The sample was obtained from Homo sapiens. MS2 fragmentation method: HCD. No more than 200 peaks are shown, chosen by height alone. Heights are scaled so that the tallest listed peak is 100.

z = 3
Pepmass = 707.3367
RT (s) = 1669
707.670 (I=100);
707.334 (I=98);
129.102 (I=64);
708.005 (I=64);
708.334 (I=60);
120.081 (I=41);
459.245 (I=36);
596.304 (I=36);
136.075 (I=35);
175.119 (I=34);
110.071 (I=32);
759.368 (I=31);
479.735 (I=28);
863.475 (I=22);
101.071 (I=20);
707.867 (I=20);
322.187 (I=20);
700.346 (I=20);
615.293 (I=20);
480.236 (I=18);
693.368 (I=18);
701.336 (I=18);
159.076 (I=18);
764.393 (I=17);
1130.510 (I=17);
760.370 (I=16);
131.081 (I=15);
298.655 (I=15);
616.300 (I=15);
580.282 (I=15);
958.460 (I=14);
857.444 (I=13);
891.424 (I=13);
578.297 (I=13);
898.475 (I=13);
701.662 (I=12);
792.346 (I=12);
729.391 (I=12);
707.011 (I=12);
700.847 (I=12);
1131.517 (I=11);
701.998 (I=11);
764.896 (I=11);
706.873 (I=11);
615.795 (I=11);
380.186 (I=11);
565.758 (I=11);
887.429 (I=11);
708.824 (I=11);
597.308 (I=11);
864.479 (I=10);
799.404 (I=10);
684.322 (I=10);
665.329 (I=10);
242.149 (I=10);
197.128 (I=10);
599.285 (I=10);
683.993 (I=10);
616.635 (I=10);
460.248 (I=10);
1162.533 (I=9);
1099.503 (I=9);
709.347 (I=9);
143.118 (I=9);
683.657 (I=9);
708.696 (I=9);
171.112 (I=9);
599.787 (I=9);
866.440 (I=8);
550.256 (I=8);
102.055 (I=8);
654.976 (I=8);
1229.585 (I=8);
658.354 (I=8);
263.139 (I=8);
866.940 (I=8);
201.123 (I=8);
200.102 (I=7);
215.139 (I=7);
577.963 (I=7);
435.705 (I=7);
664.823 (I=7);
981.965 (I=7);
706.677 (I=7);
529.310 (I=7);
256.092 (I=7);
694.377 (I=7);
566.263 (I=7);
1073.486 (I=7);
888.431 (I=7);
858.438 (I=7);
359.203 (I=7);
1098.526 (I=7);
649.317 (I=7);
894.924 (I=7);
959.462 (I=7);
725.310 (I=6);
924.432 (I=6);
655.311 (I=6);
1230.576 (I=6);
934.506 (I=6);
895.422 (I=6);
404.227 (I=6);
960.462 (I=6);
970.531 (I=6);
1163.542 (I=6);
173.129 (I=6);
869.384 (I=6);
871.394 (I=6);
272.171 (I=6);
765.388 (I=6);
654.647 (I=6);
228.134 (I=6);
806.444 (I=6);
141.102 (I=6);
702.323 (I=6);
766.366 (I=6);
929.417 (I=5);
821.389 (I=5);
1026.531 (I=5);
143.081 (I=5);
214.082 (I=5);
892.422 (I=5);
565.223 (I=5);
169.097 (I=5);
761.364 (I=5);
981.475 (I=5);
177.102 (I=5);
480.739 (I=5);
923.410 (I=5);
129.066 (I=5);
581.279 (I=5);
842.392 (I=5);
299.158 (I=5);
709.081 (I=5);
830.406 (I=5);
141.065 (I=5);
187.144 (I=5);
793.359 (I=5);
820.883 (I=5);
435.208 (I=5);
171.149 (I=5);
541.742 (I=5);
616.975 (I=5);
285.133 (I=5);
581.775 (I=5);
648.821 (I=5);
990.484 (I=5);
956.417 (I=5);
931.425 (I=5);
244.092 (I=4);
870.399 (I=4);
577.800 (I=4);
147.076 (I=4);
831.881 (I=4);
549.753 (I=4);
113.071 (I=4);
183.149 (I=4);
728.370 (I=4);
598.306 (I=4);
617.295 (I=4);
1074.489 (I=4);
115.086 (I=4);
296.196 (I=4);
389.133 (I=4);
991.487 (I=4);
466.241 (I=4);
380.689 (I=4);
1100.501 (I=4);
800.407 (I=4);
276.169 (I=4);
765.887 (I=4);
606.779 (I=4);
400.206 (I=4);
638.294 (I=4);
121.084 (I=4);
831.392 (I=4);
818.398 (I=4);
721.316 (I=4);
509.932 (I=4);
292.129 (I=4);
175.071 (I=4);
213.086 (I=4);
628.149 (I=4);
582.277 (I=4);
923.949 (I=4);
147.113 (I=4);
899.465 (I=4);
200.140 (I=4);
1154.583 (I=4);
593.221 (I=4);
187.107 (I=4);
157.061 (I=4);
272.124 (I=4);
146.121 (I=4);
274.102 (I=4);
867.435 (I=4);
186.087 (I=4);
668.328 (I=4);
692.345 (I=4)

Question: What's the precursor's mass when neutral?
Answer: It is 2118.988 Da, since (m/z − 1.00728) × 3 gives that value.

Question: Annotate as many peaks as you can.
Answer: 707.670 prec 3+ 13C | 707.334 prec 3+ | 708.005 prec 3+ 13C2 | 708.334 prec 3+ 13C3 | 120.081 immonium F | 459.245 y3 | 596.304 y4 | 136.075 immonium Y | 175.119 y1 | 110.071 immonium H | 759.368 y5 | 479.735 y7 2+ | 101.071 immonium Q | 322.187 y2 | 700.346 y12 2+ | 615.293 y10 2+ | 480.236 y7 2+ 13C | 701.336 prec-H2O 3+ | 159.076 b2 | 764.393 y13 2+ | 1130.510 y9 | 760.370 y5 13C | 131.081 a2 | 298.655 y4 2+ | 616.300 y16 3+ | 958.460 y7 | 891.424 b9 | 578.297 y4-H2O | 701.662 prec-NH3 3+ | 792.346 b8 | 700.847 y12 2+ 13C | 1131.517 y9 13C | 701.998 prec-NH3 3+ 13C | 764.896 y13 2+ 13C | 615.795 y10 2+ 13C | 380.186 y5 2+ | 565.758 y9 2+ | 887.429 y6 | 597.308 y4 13C | 684.322 y18 3+ 13C2 | 665.329 y11 2+ 13C | 683.993 y18 3+ 13C | 616.635 y16 3+ 13C | 460.248 y3 13C | 1162.533 b12 | 143.118 internal AV-CO | 683.657 y18 3+ | 171.112 internal AV | 866.440 y15 2+ | 654.976 y17 3+ 13C | 1229.585 y10 | 866.940 y15 2+ 13C | 200.102 internal AQ | 435.705 y6-NH3 2+ | 664.823 y11 2+ | 256.092 b3-H2O | 566.263 y9 2+ 13C | 1073.486 y8 | 888.431 y6 13C | 959.462 y7 13C | 655.311 y17 3+ 13C2 | 404.227 internal GFKA | 960.462 y7 13C2 | 1163.542 b12 13C | 654.647 y17 3+ | 892.422 b9 13C | 565.223 a6 | 480.739 y7 2+ 13C2 | 299.158 y4 2+ 13C | 141.065 b2-H2O | 616.975 y16 3+ 13C2 | 285.133 internal HF | 990.484 b10 | 244.092 internal GDA | 870.399 y6-NH3 | 598.306 y4 13C2 | 617.295 b13 2+ | 1074.489 y8 13C | 389.133 b4 | 991.487 b10 13C | 380.689 y5 2+ 13C | 276.169 internal FK | 606.779 y10-NH3 2+ | 121.084 immonium F 13C | 721.316 b7 | 292.129 internal QY | 923.949 y16 2+ | 200.140 internal KA | 593.221 b6 | 272.124 internal VGD | 274.102 b3 | 867.435 y15 2+ 13C2

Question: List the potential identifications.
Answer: ASDDGFKAVVGDAQYHHFR
Posterior probability: 99%